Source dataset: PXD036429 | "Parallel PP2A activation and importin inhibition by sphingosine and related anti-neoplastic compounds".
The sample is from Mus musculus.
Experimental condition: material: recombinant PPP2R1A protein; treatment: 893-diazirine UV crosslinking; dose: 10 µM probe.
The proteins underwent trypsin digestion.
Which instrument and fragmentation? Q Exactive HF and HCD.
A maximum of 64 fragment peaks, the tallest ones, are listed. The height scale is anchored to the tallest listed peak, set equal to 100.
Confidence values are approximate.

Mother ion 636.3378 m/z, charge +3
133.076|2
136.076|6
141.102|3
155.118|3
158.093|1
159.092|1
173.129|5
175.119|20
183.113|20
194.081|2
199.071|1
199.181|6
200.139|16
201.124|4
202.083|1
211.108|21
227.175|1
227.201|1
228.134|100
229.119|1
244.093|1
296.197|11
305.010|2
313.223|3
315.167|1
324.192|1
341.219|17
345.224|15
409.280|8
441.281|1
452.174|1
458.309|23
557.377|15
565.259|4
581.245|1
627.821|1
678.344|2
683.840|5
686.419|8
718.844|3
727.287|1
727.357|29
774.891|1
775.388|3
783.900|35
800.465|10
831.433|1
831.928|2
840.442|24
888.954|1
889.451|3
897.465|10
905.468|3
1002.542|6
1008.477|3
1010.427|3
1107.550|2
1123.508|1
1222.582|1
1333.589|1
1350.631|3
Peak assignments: 175.119 is y1 +R, 345.224 is y3 +GI, 458.309 is y4 +I, 557.377 is y5 +V, 686.419 is y6 +E, 800.465 is y7 +N, 1002.542 is y9 +CV, 683.840 is y12 2+ +NLD(na), 727.357 is y13 2+ +S, 783.900 is y14 2+ +I, 840.442 is y15 2+ +I, 897.465 is y16 2+ +N, 228.134 is b2 +LN, 341.219 is b3 +I, 905.468 is b8, 1008.477 is b9 +C, 1107.550 is b10 +V, 1350.631 is b12 +NE, 158.093 is y1-NH3, 441.281 is y4-NH3, 718.844 is y13-NH3 2+, 774.891 is y14-H2O 2+, 775.388 is y14-NH3 2+, 831.433 is y15-H2O 2+, 831.928 is y15-NH3 2+, 888.954 is y16-NH3 2+, 211.108 is b2-NH3, 324.192 is b3-NH3, 200.139 is a2, 313.223 is a3, 173.129 is internal-IS-CO, 183.113 is internal-IS-H2O, 199.181 is internal-II-CO, 201.124 is internal-IS, 202.083 is internal-SN, 227.175 is internal-II, 229.119 is internal-EV, 244.093 is internal-NE, 315.167 is internal-ISN, 452.174 is internal-SNLD(na)
First choice: LNIISNLDCVNEVIGIR with a sodium ion in place of a proton (+21.982 Da); the site is not settled
Estimated probability: 90%